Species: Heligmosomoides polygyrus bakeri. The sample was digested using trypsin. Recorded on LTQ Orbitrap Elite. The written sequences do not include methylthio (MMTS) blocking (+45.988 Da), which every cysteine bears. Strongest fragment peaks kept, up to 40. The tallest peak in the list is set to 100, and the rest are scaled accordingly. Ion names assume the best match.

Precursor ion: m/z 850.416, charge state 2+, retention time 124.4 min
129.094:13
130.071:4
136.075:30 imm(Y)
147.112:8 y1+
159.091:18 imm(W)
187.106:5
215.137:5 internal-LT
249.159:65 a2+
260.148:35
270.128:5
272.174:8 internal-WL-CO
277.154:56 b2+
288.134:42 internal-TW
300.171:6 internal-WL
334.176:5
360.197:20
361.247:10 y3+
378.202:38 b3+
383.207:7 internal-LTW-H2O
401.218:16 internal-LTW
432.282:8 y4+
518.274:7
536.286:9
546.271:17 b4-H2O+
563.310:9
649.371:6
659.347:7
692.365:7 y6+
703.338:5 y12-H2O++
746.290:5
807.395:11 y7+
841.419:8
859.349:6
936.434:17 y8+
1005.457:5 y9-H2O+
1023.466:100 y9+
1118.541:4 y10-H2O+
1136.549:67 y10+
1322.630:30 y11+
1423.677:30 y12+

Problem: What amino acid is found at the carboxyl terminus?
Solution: Lysine (K)

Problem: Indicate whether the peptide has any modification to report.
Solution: Yes. To be listed: deamidation on Q9.

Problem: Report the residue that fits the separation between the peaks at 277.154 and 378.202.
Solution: That is a gap of 101.048, so it matches threonine (T) (residue mass 101.048).

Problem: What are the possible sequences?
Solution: YLTWLSEDQ(+0.98)MATIK
ID confidence: fairly confident, 95%